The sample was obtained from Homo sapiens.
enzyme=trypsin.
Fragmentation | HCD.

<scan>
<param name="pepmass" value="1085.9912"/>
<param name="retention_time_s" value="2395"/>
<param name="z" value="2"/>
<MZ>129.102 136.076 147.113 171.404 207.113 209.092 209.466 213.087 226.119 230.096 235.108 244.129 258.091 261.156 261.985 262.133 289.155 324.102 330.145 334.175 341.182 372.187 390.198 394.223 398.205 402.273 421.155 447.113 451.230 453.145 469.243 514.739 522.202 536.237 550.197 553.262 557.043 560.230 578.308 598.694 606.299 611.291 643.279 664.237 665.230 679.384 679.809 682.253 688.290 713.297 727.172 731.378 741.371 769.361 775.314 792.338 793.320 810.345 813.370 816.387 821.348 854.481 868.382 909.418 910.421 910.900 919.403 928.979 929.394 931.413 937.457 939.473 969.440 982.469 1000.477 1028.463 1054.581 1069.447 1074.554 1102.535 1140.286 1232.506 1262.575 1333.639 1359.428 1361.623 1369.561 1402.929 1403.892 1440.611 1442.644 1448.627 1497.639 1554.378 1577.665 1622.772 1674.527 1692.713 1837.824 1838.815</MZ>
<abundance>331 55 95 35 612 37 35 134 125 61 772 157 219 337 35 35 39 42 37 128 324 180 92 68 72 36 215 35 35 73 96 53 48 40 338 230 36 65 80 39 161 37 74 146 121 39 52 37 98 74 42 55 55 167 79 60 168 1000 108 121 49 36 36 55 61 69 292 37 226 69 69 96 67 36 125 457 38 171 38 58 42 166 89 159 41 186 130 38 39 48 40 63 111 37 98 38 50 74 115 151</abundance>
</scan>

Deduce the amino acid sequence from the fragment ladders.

Precursor neutral mass is 2169.968 Da (m/z 1085.9912, charge state 2+).

The y-ion series, read from the C-terminus, with a start of 19.018 (water plus a proton):
y1 147.113: +128.095 = K
y2 261.156: +114.043 = N
y3 390.198: +129.042 = E
y4 553.262: +163.064 = Y
y5 713.297: +160.035 = C(+57.02)
y6 810.345: +97.048 = P
y7 909.418: +99.073 = V
y8 1069.447: +160.029 = C(+57.02)
y9 1232.506: +163.059 = Y
y10 1369.561: +137.055 = H
y11 1440.611: +71.050 = A
y12 1497.639: +57.028 = G
y ion 1837.824: +340.185 = a gap, left open
From the last y ion to the whole peptide (MH+): 333.15 = a gap that fits F + W (order open)

b-ion ladder, read starting at the N-terminus, from a single proton (1.007):
b2 235.108: +234.101 = a gap that fits A + Y, or F + S, or H + P (order open)
b3 334.175: +99.067 = V
b ion 731.378: +397.203 = a gap, left open
b ion 939.473: +208.095 = a gap that fits A + H (order open)
b ion 1102.535: +163.062 = Y
b ion 1262.575: +160.040 = C(+57.02)

Reading, N- to C-terminus: [gap 234.101]V[gap 340.185]GAHYC[Carbamidomethyl]VPC[Carbamidomethyl]YENK (unresolved stretches are given as masses).

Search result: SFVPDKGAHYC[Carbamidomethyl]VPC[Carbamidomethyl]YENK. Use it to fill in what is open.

SF weighs 234.100, for the gap of 234.101.
PDK weighs 340.175, for the gap of 340.185.
The whole peptide comes to 2169.961 Da, against 2169.968 measured.

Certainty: 0.99
Fragment assignments:
mz,ion
147.113,y1
261.156,y2
390.198,y3
553.262,y4
713.297,y5
810.345,y6
909.418,y7
1069.447,y8
1232.506,y9
1369.561,y10
1440.611,y11
1497.639,y12
813.370,y13^2
1837.824,y15
919.403,y15^2
235.108,b2
334.175,b3
731.378,b7
939.473,b9
1102.535,b10
1262.575,b11
1361.623,b12
129.102,y1-18
244.129,y2-17
372.187,y3-18
536.237,y4-17
792.338,y6-18
793.320,y6-17
910.900,y15-17^2
207.113,a2
1333.639,a12
213.087,PD internal
230.096,PC[Carbamidomethyl]-28 internal
258.091,PC[Carbamidomethyl] internal
324.102,YC[Carbamidomethyl] internal
341.182,PDK internal
394.223,KGAH internal
398.205,PDKG internal
421.155,PC[Carbamidomethyl]Y internal
453.145,C[Carbamidomethyl]YE internal
469.243,PDKGA internal
550.197,PC[Carbamidomethyl]YE internal
560.230,HYC[Carbamidomethyl]V internal
606.299,PDKGAH internal
664.237,PC[Carbamidomethyl]YEN internal
136.076,immonium Y
910.421,y7 iso1
1838.815,y15 iso1